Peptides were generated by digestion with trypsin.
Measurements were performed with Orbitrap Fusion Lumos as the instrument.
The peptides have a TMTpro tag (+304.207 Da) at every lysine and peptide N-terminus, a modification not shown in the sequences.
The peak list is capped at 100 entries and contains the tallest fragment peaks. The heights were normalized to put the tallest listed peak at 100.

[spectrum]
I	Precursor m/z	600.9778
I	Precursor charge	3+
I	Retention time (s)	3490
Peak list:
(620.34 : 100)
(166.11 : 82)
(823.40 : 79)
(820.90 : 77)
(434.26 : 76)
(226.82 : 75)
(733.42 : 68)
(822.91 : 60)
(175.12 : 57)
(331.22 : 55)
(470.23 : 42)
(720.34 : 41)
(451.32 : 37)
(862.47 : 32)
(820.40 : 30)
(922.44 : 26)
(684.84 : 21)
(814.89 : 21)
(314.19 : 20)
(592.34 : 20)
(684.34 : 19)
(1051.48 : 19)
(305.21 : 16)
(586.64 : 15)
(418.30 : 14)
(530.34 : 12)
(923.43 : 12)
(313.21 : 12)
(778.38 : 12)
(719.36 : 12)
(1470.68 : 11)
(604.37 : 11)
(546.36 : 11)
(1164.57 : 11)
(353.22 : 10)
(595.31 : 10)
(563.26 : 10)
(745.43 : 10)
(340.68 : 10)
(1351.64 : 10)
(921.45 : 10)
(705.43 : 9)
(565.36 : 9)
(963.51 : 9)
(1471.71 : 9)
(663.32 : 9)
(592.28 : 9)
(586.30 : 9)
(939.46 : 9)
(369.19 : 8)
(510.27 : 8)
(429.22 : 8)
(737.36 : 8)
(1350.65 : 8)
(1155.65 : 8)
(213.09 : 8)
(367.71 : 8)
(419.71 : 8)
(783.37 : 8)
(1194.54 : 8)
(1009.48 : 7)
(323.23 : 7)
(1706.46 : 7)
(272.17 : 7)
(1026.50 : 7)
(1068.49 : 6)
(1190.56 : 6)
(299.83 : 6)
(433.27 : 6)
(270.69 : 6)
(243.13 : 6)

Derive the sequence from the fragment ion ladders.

From precursor m/z 600.9778 and charge 3+, the neutral mass comes to 1799.912 Da.

y-ion ladder, read starting at the C-terminus, from H2O plus a proton (19.018):
y1 175.12: +156.10 = R
y2 331.22: +156.10 = R
y 737.36: +406.14 = a stretch that the mass alone does not identify
y 939.46: +202.10 = maybe T + T
y 1068.49: +129.03 = E
Step from the last y ion to MH+: 732.43 = a stretch that the mass alone does not identify

Take a proton (1.007) as the start and read the b series from the N-terminus:
b1 434.26: +433.25 = E with the terminal +304.21
b2 620.34: +186.08 = W
b3 733.42: +113.08 = L/I
b4 862.47: +129.05 = E
b5 963.51: +101.04 = T

b 963.51 plus y 737.36 differs from the neutral mass plus two protons by 101.06 = T

From these steps alone: EWLETT[gap 406.14]RR. Mass does not tell L from I, so L stands for either.

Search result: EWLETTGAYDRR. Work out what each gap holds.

406.14: GAYD, 406.149 by calculation
Calculated mass 1799.913 Da; observed 1799.912 Da.

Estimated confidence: 99%
Marked peaks: y2++ at 166.11; y1+ at 175.12; internal LE at 243.13; intact tag at 305.21; y2-H2O+ at 313.21; y2-NH3+ at 314.19; y2+ at 331.22; y5++ at 340.68; y6++ at 369.19; y7++ at 419.71; y3-NH3+ at 429.22; b1+ at 434.26; y8++ at 470.23; y4-NH3+ at 592.28; a2+ at 592.34; p-NH3+++ at 595.31; b2+ at 620.34; y5-NH3+ at 663.32; y11++ at 684.34; y11++ iso1 at 684.84; a3+ at 705.43; y6-H2O+ at 719.36; y6-NH3+ at 720.34; b3+ at 733.42; y6+ at 737.36; y7-H2O+ at 820.40; b4+ at 862.47; y8-H2O+ at 921.45; y8-NH3+ at 922.44; y8+ at 939.46; b5+ at 963.51; y9-NH3+ at 1051.48; y9+ at 1068.49; y10-NH3+ at 1164.57; y11-NH3+ at 1350.65; y11-NH3+ iso1 at 1351.64